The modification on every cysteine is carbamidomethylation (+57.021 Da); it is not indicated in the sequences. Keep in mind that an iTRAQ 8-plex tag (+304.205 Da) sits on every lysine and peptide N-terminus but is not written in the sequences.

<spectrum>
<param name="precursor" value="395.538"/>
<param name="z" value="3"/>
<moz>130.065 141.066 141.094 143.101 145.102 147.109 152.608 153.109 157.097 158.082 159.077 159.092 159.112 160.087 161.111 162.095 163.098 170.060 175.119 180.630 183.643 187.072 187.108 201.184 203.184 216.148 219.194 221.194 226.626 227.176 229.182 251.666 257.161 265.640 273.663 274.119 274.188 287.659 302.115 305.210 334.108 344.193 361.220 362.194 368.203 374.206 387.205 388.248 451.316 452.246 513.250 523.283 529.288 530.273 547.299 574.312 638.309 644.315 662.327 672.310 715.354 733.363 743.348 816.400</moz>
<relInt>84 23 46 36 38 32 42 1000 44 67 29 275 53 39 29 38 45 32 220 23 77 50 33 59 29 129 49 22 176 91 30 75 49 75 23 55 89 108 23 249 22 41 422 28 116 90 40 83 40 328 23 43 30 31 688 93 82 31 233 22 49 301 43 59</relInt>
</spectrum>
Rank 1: M[+15.9949]ADWSVR
Assignment confidence: confident, 99%
PTMs: oxidation on M1
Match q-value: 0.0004
Observed mass: 1183.592 Da
Fragment ions:
175.12  y1
274.19  y2
361.22  y3
547.30  y4
662.33  y5
733.36  y6
452.25  b1
523.28  b2
638.31  b3
257.16  y2-NH3
344.19  y3-NH3
529.29  y4-H2O
530.27  y4-NH3
265.64  y4-NH3^2
644.32  y5-H2O
715.35  y6-H2O
574.31  b3-CH4SO
374.21  prec-CH4SO^3
159.08  internal-AD-CO
159.11  internal-SV-CO
187.07  internal-AD
187.11  internal-SV
274.12  internal-WS
302.12  internal-DW
159.09  immonium W
305.21  intact tag

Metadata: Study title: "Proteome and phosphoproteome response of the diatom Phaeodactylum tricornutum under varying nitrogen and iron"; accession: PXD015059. The sample derives from Phaeodactylum tricornutum. Recorded for this sample: material: cells. Digestion of the proteins employed trypsin. Mass spectrometer: LTQ Orbitrap Velos.